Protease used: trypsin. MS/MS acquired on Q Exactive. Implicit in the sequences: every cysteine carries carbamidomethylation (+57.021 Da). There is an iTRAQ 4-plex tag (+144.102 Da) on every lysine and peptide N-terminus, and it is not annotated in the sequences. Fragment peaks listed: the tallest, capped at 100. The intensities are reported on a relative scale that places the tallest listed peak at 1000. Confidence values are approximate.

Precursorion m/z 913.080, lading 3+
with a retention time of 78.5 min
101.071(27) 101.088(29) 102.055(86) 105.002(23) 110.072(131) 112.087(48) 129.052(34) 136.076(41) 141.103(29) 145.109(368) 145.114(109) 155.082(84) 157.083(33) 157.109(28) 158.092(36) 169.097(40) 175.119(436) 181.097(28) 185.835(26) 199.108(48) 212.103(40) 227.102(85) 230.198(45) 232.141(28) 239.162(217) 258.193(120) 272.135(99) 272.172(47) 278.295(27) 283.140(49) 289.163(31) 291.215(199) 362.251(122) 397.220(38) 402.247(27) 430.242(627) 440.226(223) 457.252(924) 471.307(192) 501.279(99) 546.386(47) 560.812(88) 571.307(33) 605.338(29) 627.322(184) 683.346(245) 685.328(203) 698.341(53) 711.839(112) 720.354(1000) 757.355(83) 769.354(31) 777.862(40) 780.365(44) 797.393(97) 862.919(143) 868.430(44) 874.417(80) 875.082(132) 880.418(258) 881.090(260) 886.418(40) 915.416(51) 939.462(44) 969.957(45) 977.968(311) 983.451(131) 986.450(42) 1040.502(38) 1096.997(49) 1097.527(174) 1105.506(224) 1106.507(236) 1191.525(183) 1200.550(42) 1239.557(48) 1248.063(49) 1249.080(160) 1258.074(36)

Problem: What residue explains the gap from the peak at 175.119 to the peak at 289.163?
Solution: The gap is 114.044, which matches asparagine (N), residue mass 114.043.

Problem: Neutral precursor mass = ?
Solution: In daltons, 2736.218, from (m/z − 1.00728) × 3.

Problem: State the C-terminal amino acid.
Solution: R (arginine).

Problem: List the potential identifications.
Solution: LGDAS(ph)DTEAVDGERGTAANPEPANR
Posterior probability: 98%
Other candidates: n/a

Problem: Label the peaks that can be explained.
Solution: 175.119 = y_1; 289.163 = y_2; 457.252 = y_4; 683.346 = y_6; 797.393 = y_7; 868.430 = y_8; 939.462 = y_9; 1040.502 = y_10; 1097.527 = y_11; 627.322 = y_12²⁺; 720.354 = y_14²⁺; 777.862 = y_15²⁺; 862.919 = y_17²⁺; 977.968 = y_19²⁺; 258.193 = b_1; 430.242 = b_3; 501.279 = b_4; 157.109 = y_1-H2O; 158.092 = y_1-NH3; 272.135 = y_2-NH3; 440.226 = y_4-NH3; 780.365 = y_7-NH3; 711.839 = y_14-NH3²⁺; 769.354 = y_15-NH3²⁺; 1105.506 = y_22-H3PO4²⁺; 1191.525 = y_24-H3PO4²⁺; 685.328 = b_6-H3PO4; 915.416 = b_8-H3PO4; 986.450 = b_9-H3PO4; 1200.550 = b_11-H3PO4; 886.418 = b_17-H3PO4²⁺; 230.198 = a_1; 402.247 = a_3; 880.418 = precursor-H3PO4³⁺; 141.103 = PA-CO internal; 169.097 = PA internal; 199.108 = PE-CO internal; 212.103 = NP internal; 227.102 = PE internal; 283.140 = ANP internal; 102.055 = immonium E; 112.087 = immonium R-NH3; 145.109 = whole tag